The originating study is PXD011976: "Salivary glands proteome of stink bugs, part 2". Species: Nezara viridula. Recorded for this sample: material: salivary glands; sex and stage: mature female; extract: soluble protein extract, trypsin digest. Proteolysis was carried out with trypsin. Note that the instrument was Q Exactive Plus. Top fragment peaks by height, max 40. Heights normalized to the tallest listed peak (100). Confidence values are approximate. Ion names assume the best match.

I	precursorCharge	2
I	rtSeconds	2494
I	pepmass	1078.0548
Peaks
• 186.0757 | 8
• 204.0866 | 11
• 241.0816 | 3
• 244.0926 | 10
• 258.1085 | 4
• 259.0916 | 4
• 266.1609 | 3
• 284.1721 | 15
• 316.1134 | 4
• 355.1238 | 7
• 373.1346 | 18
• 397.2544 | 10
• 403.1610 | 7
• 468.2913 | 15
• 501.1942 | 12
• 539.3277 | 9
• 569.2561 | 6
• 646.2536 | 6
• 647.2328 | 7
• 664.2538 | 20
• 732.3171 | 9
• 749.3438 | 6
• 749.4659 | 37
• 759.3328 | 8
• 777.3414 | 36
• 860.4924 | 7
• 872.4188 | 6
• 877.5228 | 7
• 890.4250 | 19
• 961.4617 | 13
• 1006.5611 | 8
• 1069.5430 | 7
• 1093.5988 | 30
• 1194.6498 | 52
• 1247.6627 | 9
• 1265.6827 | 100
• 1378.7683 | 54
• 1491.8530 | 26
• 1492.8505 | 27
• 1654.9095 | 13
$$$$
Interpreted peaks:
284.17 y2 +HK
397.25 y3 +L
468.29 y4 +A
539.33 y5 +A
749.47 y7 +PL
877.52 y8 +Q
1006.56 y9 +E
1093.60 y10 +S
1194.65 y11 +T
1265.68 y12 +A
1378.77 y13 +I
1491.85 y14 +L
1654.91 y15 +Y
244.09 b3 +GGE
373.13 b4 +E
501.19 b5 +Q
664.25 b6 +Y
777.34 b7 +L
890.43 b8 +I
961.46 b9 +A
266.16 y2-H2O
860.49 y8-NH3
1247.66 y12-H2O
355.12 b4-H2O
647.23 b6-NH3
759.33 b7-H2O
872.42 b8-H2O
749.34 a7
1069.54 precursor-NH3 2+
241.08 int EE-H2O
258.11 int EQ
259.09 int EE
316.11 int GEE
1492.85 y14 isotope
Top candidate: GGEEQYLIATSEQPLAALHK, almost certain
PTMs: none
Chemical formula: C95H151N25O32
Theoretical neutral mass: 2154.0957 Da
Intensity explained: 93%
Cleavages seen: 15 of 19
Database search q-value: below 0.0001
Protein's organism: Nezara viridula